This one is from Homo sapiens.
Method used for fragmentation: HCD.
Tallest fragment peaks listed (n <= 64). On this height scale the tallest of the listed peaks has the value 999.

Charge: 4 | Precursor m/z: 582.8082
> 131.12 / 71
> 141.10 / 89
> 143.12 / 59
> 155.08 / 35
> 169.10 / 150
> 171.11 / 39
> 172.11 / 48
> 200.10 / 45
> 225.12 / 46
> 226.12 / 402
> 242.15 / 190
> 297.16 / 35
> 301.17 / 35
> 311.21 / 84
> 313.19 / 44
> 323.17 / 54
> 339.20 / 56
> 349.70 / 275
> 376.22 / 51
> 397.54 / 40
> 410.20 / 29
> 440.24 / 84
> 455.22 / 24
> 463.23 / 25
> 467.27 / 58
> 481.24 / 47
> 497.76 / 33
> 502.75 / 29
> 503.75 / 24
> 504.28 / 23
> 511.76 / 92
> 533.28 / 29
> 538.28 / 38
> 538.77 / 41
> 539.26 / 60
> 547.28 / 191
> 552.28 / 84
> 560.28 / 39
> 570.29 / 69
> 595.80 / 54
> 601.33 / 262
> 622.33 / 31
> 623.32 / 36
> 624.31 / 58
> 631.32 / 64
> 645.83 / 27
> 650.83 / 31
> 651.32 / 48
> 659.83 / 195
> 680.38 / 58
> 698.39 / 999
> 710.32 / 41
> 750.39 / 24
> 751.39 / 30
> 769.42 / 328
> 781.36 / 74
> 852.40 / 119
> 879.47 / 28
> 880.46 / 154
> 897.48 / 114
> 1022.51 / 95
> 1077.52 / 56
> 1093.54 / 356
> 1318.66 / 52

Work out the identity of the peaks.
| m/z | ion |
|---|---|
| 141.10 | internal-AP-CO |
| 143.12 | internal-GI-CO |
| 169.10 | internal-AP |
| 171.11 | internal-GI |
| 172.11 | internal-QA-CO |
| 200.10 | internal-QA |
| 225.12 | b2-NH3 |
| 226.12 | internal-PQ |
| 242.15 | b2 |
| 297.16 | internal-QAP |
| 301.17 | y6++ |
| 313.19 | b3 |
| 323.17 | internal-PPQ |
| 339.20 | internal-PAGI |
| 349.70 | y7++ |
| 376.22 | y4 |
| 440.24 | y9-H2O++ |
| 467.27 | b5-H2O |
| 481.24 | internal-PPQSA |
| 502.75 | b11-H2O++ |
| 504.28 | y5 |
| 511.76 | b11++ |
| 538.77 | b12-NH3++ |
| 547.28 | b12++ |
| 552.28 | internal-PPQSAA |
| 595.80 | b13++ |
| 601.33 | y6 |
| 622.33 | b6 |
| 631.32 | b14++ |
| 650.83 | b15-H2O++ |
| 651.32 | b15-NH3++ |
| 659.83 | b15++ |
| 680.38 | y7-H2O |
| 698.39 | y7 |
| 750.39 | b7 |
| 769.42 | y8 |
| 879.47 | y9-H2O |
| 880.46 | y9-NH3 |
| 897.48 | y9 |
| 1022.51 | b11 |
| 1093.54 | b12 |
| 1318.66 | b15 |

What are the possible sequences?
LQAATHQGSGAAPAGIQAPPQSAAK, near certain, 99%

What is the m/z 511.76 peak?
m/z 511.76, ion b11++, the first 11 residues (LQAATHQGSGA), charge 2+.